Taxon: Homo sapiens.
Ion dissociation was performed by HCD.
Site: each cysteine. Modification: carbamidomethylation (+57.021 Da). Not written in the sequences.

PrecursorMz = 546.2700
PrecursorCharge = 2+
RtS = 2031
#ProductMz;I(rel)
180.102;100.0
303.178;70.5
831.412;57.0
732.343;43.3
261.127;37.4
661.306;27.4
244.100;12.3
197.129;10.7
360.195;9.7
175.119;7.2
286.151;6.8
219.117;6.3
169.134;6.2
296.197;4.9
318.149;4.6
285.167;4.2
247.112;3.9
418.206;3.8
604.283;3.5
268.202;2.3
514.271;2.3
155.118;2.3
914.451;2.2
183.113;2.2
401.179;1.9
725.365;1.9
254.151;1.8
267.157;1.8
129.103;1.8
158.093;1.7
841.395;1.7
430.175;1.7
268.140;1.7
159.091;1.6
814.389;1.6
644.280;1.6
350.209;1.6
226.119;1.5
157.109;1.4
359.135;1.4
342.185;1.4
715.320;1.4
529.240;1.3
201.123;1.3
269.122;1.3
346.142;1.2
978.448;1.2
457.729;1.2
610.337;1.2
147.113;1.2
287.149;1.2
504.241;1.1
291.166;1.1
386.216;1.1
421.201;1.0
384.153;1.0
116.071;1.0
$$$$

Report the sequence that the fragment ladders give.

A neutral mass of 1090.525 Da follows from the precursor at m/z 546.2700 with charge 2+.

y ladder, read from the C-terminal end, beginning with water plus a proton (19.018):
y1 175.119: +156.101 = R
y2 303.178: +128.059 = Q
y3 418.206: +115.028 = D
y4 604.283: +186.077 = W
y5 661.306: +57.023 = G
y6 732.343: +71.037 = A
y7 831.412: +99.069 = V
y8 978.448: +147.036 = M(+15.99)
How far from the last y ion to MH+? 113.08 = L/I

We read the b series from the N-terminus, starting from a proton (1.007):
b2 261.127: +260.120 = a gap that could be L/I + M(+15.99), or P + Y
b3 360.195: +99.068 = V

The matched peptide is LM(ox)VAGWDQR, calculated mass 1090.523 Da. Caveat: nothing in these steps tells L from I.

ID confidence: 0.99
Marked peaks:
* 175.119 = y1
* 303.178 = y2
* 418.206 = y3
* 604.283 = y4
* 661.306 = y5
* 732.343 = y6
* 831.412 = y7
* 978.448 = y8
* 261.127 = b2
* 360.195 = b3
* 157.109 = y1-H2O
* 158.093 = y1-NH3
* 285.167 = y2-H2O
* 286.151 = y2-NH3
* 401.179 = y3-NH3
* 644.280 = y5-NH3
* 715.320 = y6-NH3
* 814.389 = y7-NH3
* 914.451 = y8-CH4SO
* 197.129 = b2-CH4SO
* 296.197 = b3-CH4SO
* 342.185 = b3-H2O
* 610.337 = b6-CH4SO
* 725.365 = b7-CH4SO
* 514.271 = precursor-CH4SO^2
* 219.117 = internal M(ox)V-CO
* 247.112 = internal M(ox)V
* 318.149 = internal M(ox)VA
* 359.135 = internal GWD
* 430.175 = internal WDQ
* 159.091 = immonium W